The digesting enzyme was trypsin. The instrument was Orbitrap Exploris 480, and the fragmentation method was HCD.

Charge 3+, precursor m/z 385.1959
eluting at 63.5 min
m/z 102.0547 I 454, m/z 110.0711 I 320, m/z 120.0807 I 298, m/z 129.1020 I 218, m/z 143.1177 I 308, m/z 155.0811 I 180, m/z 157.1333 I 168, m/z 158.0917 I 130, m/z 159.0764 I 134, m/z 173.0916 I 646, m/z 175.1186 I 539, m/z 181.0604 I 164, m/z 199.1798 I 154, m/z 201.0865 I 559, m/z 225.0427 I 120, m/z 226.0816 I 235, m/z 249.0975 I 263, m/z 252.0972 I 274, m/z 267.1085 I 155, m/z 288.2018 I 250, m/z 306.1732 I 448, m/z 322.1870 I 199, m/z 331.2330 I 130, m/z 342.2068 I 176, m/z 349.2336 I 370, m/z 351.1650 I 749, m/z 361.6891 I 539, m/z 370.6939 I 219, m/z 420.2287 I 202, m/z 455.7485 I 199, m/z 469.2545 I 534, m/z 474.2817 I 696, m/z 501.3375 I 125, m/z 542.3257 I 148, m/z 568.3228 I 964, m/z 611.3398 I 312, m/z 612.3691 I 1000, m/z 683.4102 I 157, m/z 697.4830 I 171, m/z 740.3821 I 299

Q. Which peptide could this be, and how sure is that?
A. ENAVEHWLR
Conf.: confident

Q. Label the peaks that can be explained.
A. y1 = 175.1186 | y2 = 288.2018 | y3 = 474.2817 | y4 = 611.3398 | y4^2+ = 306.1732 | y5 = 740.3821 | y5^2+ = 370.6939 | y6^2+ = 420.2287 | y7^2+ = 455.7485 | y1-17 = 158.0917 | y5-18^2+ = 361.6891 | b2-18 = 226.0816 | a1 = 102.0547 | immonium H = 110.0711

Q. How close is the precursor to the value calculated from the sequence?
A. Theoretical m/z = 385.1965, thus error = -1.5 ppm.

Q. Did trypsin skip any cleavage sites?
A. No, none.

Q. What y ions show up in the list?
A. y1, y2, y3, y4, y5, y6 and y7.